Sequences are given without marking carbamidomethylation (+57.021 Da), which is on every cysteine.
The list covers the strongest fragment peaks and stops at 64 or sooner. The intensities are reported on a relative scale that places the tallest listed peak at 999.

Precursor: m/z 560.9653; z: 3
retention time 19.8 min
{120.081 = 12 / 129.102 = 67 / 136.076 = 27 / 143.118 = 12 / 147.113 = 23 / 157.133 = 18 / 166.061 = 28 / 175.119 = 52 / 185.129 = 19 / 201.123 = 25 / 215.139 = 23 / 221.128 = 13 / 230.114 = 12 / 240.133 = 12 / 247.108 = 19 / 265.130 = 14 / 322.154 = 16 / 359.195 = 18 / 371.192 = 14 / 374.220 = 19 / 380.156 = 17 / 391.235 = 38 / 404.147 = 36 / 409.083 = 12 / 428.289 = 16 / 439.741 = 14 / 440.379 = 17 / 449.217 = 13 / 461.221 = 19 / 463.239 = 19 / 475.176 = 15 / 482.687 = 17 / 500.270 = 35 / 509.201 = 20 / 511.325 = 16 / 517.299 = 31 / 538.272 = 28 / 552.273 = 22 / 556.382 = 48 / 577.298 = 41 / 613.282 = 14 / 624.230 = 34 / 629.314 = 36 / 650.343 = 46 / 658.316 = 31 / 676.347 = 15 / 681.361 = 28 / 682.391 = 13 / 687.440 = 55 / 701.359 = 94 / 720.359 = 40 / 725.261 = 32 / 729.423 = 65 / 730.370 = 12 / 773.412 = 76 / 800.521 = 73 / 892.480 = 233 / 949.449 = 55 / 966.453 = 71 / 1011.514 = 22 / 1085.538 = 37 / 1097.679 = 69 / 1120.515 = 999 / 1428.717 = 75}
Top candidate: [Formyl]-HVDEDEKLALLDKK, probability 40%; else none of these, probability 60%
Ions assigned:
y7	800.52
y1-H2O	129.10
y6	687.44
b5	624.23
b1	166.06
y1	147.11
b4	509.20
b3	380.16
b2	265.13

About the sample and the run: Sample from Chlamydomonas reinhardtii. Conditions of this sample: material: cells, membrane-enriched pellet; treatment: UV-B; time: 16 h; medium: High Salt Medium. Digested with trypsin. Data acquired on Q Exactive HF.